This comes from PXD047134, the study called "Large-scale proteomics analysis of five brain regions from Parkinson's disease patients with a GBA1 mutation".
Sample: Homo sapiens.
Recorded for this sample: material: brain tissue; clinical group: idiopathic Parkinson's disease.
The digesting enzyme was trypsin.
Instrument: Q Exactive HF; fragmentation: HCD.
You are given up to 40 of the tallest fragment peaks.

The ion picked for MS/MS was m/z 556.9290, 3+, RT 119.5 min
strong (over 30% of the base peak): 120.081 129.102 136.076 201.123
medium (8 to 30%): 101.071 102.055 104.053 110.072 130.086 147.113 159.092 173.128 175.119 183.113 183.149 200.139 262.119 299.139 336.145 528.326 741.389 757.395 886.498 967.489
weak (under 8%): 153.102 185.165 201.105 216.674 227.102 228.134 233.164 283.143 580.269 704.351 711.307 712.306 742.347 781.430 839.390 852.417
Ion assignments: no ion series assigned
Peptide matches: no reliable match